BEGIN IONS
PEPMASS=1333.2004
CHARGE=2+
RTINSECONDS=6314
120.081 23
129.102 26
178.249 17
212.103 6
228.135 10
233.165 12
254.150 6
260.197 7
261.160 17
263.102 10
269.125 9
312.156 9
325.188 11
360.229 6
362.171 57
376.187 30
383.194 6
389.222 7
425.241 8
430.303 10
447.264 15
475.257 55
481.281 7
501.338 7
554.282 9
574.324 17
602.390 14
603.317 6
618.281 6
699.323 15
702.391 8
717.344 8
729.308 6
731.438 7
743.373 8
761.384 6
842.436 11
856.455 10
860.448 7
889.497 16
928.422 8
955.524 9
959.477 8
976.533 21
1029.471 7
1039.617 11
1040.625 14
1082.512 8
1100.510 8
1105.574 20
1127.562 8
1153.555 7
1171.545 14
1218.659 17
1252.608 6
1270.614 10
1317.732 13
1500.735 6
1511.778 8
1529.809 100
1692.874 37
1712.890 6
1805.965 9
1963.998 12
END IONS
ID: VDFLVQGTLYPDVIESGTETAAVIK
Match confidence: secure
Could also be: none close
Elemental formula: C121H193N27O40
Calculated mass: 2664.3898 Da
Precursor mass error: -1.3 ppm
Explained intensity: 72%
Bond coverage: 17 of 24
Observed mass: 2664.386 Da
Peak labels: 260.20 is y(2)+, 430.30 is y(4)+, 501.34 is y(5)+, 602.39 is y(6)+, 731.44 is y(7)+, 889.50 is y(9)+, 976.53 is y(10)+, 1105.57 is y(11)+, 1218.66 is y(12)+, 1317.73 is y(13)+, 1529.81 is y(15)+, 1692.87 is y(16)+, 1805.97 is y(17)+, 1964.00 is y(19)+, 362.17 is b(3)+, 475.26 is b(4)+, 574.32 is b(5)+, 702.39 is b(6)+, 860.45 is b(8)+, 129.10 is y(1)-H2O+, 1511.78 is y(15)-H2O+, 842.44 is b(8)-H2O+, 955.52 is b(9)-H2O+, 447.26 is a(4)+, 228.14 is internal VQ, 233.17 is internal FL-CO, 261.16 is internal FL, 263.10 is internal DF, 312.16 is internal PDV, 360.23 is internal FLV, 376.19 is internal DFL, 425.24 is internal PDVI, 554.28 is internal PDVIE, 120.08 is imm F

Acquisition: The sample was prepared from Moorella thermoacetica ATCC 39073. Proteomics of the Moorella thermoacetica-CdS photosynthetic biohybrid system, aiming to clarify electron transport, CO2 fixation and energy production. Sample details: strain: ATCC 39073. Proteolysis: trypsin. Spectra were acquired by HCD fragmentation; the instrument was Orbitrap Fusion Lumos.